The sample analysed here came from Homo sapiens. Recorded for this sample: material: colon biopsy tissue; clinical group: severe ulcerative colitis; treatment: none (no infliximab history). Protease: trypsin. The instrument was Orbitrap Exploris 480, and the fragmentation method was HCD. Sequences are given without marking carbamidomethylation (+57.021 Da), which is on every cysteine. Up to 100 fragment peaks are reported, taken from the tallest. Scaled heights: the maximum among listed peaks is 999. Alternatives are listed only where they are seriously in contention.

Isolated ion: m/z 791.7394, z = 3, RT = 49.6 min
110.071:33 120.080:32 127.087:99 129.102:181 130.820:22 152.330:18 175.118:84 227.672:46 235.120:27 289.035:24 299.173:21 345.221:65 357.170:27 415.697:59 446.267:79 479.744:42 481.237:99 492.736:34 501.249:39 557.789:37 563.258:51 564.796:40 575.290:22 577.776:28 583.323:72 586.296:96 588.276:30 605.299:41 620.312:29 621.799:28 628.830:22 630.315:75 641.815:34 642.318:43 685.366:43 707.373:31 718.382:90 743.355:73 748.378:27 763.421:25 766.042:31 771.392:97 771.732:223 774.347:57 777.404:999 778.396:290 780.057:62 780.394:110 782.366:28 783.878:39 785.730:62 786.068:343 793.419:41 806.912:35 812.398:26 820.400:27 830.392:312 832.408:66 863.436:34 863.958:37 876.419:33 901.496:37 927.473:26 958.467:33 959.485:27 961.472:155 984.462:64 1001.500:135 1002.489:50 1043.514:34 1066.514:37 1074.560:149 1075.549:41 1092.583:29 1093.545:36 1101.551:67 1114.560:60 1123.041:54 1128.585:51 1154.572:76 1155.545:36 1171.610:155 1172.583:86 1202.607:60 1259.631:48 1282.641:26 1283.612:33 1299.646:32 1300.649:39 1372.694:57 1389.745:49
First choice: KGGSFQLNELQGLK[+43.0058]SCHTGLR
Match confidence: 90%
Molecular formula: C100H165N33O32S
Precursor mass error: -2.3 ppm
Share of listed intensity explained: 48%
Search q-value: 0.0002
Protein match: Lactotransferrin (LTF, P02788)
Organism: Homo sapiens
Observed mass: 2372.196 Da
Labelled peaks:
175.118 y1
345.221 y3
446.267 y4
583.323 y5
743.355 y6
830.392 y7
415.697 y7^2
1001.500 y8
501.249 y8^2
1114.560 y9
557.789 y9^2
1171.610 y10
586.296 y10^2
1299.646 y11
771.392 y13^2
1123.041 y20^2
605.299 b6
718.382 b7
961.472 b9
481.237 b9^2
1074.560 b10
1202.607 b11
1259.631 b12
630.315 b12^2
1372.694 b13
1043.514 b19^2
812.398 y7-18
984.462 y8-17
492.736 y8-17^2
1154.572 y10-17
577.776 y10-17^2
1282.641 y11-17
641.815 y11-17^2
588.276 b6-17
621.799 b12-17^2
763.421 b14-18^2
806.912 b15-18^2
785.730 p-18^3
786.068 p-17^3
110.071 imm. H
120.080 imm. F
642.318 y11-17^2 iso1
1300.649 y11 iso1